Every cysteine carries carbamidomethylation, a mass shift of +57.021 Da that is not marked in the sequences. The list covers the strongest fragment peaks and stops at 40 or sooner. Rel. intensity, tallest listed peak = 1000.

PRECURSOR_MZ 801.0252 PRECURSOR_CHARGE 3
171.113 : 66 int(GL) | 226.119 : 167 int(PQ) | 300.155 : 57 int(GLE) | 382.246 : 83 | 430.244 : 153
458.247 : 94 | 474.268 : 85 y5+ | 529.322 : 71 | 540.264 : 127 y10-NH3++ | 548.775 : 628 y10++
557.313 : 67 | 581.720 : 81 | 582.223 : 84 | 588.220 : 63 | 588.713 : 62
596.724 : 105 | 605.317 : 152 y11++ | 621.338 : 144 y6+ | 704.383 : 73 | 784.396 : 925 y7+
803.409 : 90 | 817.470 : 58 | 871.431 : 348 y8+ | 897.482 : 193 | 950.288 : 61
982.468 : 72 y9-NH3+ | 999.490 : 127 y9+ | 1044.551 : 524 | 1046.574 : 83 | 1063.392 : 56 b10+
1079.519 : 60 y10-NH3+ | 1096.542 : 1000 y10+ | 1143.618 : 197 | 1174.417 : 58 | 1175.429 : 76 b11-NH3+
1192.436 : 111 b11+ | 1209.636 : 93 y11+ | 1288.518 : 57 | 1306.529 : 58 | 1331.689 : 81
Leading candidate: QGPSNDIQGLELPQSYFNAAAK with an iron(III) ion in place of three protons (+52.911 Da); the site is not settled
Match confidence: 40%
Other contenders: something unlisted, probability 60%
Precursor neutral mass: 2400.054 Da

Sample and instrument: Sample source (organism): Synechocystis sp. PCC 6803 substr. GT-S. The digestion used trypsin. The instrument used was Q Exactive HF.